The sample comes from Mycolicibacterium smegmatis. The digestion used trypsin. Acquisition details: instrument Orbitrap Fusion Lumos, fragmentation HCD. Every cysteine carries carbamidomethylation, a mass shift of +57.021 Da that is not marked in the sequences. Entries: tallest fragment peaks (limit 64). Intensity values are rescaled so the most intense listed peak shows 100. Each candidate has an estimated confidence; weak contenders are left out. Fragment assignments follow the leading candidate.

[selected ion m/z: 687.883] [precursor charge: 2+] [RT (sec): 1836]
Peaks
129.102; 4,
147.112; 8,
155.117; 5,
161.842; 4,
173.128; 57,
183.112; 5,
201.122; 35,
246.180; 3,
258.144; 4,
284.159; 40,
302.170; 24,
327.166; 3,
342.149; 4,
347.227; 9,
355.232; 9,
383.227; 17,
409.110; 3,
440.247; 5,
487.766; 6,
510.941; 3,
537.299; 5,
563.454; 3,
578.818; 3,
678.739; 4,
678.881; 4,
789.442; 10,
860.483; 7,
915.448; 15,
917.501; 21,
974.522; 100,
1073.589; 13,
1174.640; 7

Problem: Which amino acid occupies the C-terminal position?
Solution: Lysine, written K.

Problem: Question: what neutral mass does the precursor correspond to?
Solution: M = (m/z − 1.00728) × 2 = 1373.751 Da.

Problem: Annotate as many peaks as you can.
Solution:
m/z 129.102: y1-H2O
m/z 147.112: y1
m/z 173.128: a2
m/z 183.112: b2-H2O
m/z 201.122: b2
m/z 246.180: y2
m/z 258.144: int. TVG
m/z 284.159: b3-H2O
m/z 302.170: b3
m/z 347.227: y3
m/z 383.227: b4-H2O
m/z 440.247: b5-H2O
m/z 487.766: y10++
m/z 537.299: y11++
m/z 578.818: y12-H2O++
m/z 678.881: p-H2O++
m/z 789.442: y7
m/z 860.483: y8
m/z 915.448: b10
m/z 917.501: y9
m/z 974.522: y10
m/z 1073.589: y11
m/z 1174.640: y12

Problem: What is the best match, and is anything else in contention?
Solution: SLTVGGANNTLTVK
Conf.: 0.99

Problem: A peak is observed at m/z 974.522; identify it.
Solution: m/z 974.522 is identified as y10, representing the last 10 residues (GGANNTLTVK), charge 1+.

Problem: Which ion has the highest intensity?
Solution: m/z 974.522 is assigned as y10, that is, the last 10 residues (GGANNTLTVK), charge 1+.

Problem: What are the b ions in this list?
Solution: b2, b3 and b10.

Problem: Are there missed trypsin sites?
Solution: Missed cleavages: none.